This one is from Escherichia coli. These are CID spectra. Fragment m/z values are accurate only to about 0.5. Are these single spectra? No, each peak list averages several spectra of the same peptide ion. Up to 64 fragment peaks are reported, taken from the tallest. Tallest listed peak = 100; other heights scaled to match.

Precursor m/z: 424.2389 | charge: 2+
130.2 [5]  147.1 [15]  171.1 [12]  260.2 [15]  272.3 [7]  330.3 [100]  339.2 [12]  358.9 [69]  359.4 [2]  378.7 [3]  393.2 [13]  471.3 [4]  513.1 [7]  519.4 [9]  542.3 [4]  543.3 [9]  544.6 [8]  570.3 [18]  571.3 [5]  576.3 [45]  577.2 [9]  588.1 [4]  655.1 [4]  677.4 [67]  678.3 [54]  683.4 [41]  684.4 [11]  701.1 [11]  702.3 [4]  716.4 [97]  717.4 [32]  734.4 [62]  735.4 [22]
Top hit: IGTGC[+57.0215]VIK
Confidence: very strong, 99%
PTMs: carbamidomethylation on C5
Calculated mass: 846.4633 Da
Explained intensity: 46%
Bond coverage: 7 of 7
Protein match: Bifunctional protein GlmU (glmU, P0ACC7)
Ion assignments: 130.2 y1-NH3+, 147.1 y1+, 171.1 b2+, 260.2 y2+, 272.3 b3+, 339.2 y6++, 359.4 y3+, 471.3 b5-H2O+, 519.4 y4+, 570.3 b6-H2O+, 576.3 y5+, 577.2 y5+ M+1, 677.4 y6+, 683.4 b7-H2O+, 684.4 b7-H2O+ M+1, 734.4 y7+, 735.4 y7+ M+1